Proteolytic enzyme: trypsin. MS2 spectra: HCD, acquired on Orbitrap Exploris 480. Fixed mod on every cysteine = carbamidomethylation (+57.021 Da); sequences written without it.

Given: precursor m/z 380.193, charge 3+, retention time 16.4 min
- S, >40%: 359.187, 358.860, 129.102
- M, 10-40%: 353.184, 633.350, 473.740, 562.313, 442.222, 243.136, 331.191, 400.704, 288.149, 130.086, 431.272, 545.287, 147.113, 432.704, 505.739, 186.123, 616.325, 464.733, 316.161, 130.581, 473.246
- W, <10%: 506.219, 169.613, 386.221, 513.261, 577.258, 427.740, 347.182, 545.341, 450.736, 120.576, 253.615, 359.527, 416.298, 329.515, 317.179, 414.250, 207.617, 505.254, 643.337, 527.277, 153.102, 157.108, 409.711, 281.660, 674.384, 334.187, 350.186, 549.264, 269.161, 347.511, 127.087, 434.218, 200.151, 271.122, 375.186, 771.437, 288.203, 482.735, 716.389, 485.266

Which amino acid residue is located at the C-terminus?
Lysine (K)

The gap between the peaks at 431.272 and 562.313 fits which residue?
The difference is 131.041, which corresponds to methionine (M), residue mass 131.040.

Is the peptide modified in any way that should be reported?
Yes, oxidation on M4.

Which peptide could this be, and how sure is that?
1. RMAM[+15.9949]AMRQK	confident, 99%

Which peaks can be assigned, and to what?
129.102 y1-18 | 130.086 y1-17 | 147.113 y1 | 253.615 b4(2+) | 271.122 b2-17 | 281.660 y4(2+) | 288.149 b2 | 317.179 y5(2+) | 331.191 a3 | 358.860 precursor-64(3+) | 359.187 b3 | 414.250 y3-17 | 431.272 y3 | 432.704 b7(2+) | 442.222 b4-64 | 506.219 b4 | 513.261 b5-64 | 545.287 y4-17 | 549.264 a5 | 562.313 y4 | 577.258 b5 | 616.325 y5-17 | 633.350 y5 | 716.389 y6-64

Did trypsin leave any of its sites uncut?
Missed cleavage count: 2; located after R1 and R7.

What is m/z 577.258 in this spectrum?
That's b5 at m/z 577.258, in other words the first 5 residues (RMAMA), charge 1+.

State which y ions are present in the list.
y1, y3, y4 and y5.

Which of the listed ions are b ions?
b2, b3, b4, b5 and b7.